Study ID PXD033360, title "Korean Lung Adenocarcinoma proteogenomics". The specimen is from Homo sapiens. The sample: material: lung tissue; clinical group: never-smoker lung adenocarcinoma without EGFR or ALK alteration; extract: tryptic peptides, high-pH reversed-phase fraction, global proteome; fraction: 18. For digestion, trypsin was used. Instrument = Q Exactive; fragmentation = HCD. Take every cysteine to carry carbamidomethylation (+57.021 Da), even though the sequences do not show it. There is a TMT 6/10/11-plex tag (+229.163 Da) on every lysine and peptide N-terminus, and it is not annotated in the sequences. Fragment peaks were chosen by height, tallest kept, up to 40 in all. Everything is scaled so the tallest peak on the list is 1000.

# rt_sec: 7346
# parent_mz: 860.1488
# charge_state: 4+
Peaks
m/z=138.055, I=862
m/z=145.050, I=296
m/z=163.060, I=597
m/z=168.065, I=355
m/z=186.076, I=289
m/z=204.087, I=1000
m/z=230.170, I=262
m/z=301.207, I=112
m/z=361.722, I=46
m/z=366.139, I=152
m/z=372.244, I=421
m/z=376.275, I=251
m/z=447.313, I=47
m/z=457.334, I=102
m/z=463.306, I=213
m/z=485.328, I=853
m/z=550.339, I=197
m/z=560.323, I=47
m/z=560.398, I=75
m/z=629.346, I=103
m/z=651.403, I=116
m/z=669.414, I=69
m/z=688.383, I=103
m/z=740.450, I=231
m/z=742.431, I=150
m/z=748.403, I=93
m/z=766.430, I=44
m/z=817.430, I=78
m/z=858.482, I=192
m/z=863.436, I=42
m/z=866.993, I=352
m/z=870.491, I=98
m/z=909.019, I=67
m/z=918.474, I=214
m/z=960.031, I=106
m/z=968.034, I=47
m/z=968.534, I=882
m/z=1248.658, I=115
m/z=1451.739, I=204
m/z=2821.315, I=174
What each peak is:
mz,ion
204.087,HexNAc oxonium
968.534,Y1++
138.055,HexNAc fragment oxonium
485.328,b3
372.244,b2
168.065,HexNAc-2H2O oxonium
866.993,Y0++
186.076,HexNAc-H2O oxonium
230.170,intact tag
376.275,y1
740.450,b6
463.306,y2
550.339,y3
366.139,HexHexNAc oxonium
651.403,b5-H2O
1248.658,y10
301.207,b1
457.334,a3
748.403,y5-NH3
669.414,b5
863.436,y6-NH3
Rank 1: AAIPSALDTN[Glycan:HexNAc2Hex8]SSK picked at isotope +2 (0.90)
Monoisotopic mass: 3434.5586 Da
Intensity explained: 72%
Cleavages seen: 8 of 12
Protein match: Galectin-3-binding protein (LGALS3BP, Q08380)
Organism: Homo sapiens
Observed mass: 3436.566 Da (M+2 peak)
Order taken from the database: P4-S5, L7-N10